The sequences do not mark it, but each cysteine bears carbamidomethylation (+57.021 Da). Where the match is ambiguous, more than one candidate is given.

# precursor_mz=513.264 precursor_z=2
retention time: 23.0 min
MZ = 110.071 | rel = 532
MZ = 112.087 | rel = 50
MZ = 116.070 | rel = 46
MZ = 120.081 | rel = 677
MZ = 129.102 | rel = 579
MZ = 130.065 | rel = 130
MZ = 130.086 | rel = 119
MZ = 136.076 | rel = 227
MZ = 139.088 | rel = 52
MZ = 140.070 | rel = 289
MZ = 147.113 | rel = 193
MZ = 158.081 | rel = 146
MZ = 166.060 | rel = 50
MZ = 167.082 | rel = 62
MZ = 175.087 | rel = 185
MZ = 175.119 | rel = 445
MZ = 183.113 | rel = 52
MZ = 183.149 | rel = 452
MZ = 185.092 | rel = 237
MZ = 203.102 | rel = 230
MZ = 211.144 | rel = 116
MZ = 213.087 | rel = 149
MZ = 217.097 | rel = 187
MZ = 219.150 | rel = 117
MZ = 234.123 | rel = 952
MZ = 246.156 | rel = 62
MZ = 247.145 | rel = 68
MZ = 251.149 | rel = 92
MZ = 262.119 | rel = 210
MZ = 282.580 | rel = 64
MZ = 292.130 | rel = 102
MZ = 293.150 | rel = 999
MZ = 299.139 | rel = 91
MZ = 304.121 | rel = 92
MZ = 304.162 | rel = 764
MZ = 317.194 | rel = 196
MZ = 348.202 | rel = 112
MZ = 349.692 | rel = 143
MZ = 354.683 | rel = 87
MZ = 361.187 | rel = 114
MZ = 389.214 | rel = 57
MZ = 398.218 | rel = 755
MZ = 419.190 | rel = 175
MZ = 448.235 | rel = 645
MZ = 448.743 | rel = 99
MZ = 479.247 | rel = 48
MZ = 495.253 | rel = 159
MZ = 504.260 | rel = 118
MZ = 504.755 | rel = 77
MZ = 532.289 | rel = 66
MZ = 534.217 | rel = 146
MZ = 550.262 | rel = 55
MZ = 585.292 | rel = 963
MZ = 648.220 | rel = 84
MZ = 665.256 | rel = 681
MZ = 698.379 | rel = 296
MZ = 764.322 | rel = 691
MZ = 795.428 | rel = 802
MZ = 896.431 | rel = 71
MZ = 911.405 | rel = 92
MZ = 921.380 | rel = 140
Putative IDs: {"ETPLHMAAR": "99%"}
Modifications: none; Explained intensity: 47%; Cleavages seen: 8 of 8; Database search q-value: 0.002; Neutral mass: 1024.513 Da; Residues the ladder does not order: none
Peak labels: y5 2+ 293.150 | y5 585.292 | y7 795.428 | y7 2+ 398.218 | y4 448.235 | imm(H) 110.071 | internal PL-CO 183.149 | y1 175.119 | y6 698.379 | a2 203.102 | y3 317.194 | b2-H2O 213.087 | y6 2+ 349.692 | p-H2O 2+ 504.260 | internal PL 211.144 | internal PLH 348.202 | y8 2+ 448.743 | internal LH 251.149 | p-NH3 2+ 504.755 | y2 246.156 | imm(R-NH3) 112.087 | internal PLHM 479.247

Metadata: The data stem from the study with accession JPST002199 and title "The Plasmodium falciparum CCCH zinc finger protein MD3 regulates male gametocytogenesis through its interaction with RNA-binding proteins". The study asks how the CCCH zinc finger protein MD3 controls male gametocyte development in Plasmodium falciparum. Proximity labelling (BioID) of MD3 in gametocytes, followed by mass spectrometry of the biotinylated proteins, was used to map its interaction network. Experimental condition: organism: Plasmodium falciparum. The digestion used trypsin. Precursor fragmentation: HCD.